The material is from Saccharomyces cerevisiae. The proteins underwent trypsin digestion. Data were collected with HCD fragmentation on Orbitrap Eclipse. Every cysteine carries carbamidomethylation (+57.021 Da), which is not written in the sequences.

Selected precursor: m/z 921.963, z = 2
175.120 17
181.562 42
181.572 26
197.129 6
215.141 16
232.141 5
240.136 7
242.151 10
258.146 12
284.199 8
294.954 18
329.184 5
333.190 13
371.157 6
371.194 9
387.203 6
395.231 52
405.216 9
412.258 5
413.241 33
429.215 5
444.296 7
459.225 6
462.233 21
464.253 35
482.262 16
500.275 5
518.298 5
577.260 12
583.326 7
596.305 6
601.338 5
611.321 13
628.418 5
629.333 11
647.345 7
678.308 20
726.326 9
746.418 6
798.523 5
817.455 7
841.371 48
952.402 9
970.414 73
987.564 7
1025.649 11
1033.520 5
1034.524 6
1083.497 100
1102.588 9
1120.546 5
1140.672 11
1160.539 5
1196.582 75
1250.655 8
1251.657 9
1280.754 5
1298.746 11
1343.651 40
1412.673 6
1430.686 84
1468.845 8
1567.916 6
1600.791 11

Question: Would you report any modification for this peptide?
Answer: Yes. Mods: acetylation on K3.

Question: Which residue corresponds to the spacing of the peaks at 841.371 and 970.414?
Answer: The difference is 129.043, which corresponds to glutamate (E), residue mass 129.043.

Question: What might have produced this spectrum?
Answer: ELK[Acetyl]SFLLEYTDETGR - secure, 99%

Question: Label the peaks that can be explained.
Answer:
  175.120 y1
  215.141 a2
  232.141 y2
  240.136 int. K[Acetyl]S-H2O
  258.146 int. K[Acetyl]S
  284.199 int. LK[Acetyl]
  333.190 y3
  387.203 int. K[Acetyl]SF-H2O
  395.231 b3-H2O
  405.216 int. K[Acetyl]SF
  413.241 b3
  462.233 y4
  482.262 b4-H2O
  500.275 b4
  518.298 int. LK[Acetyl]SF
  577.260 y5
  629.333 b5-H2O
  647.345 b5
  678.308 y6
  841.371 y7
  952.402 y8-H2O
  970.414 y8
  1083.497 y9
  1196.582 y10
  1343.651 y11
  1412.673 y12-H2O
  1430.686 y12
  1600.791 y13

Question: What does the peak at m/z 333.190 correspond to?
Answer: m/z 333.190 is labelled y3, which refers to the last 3 residues (TGR), charge 1+.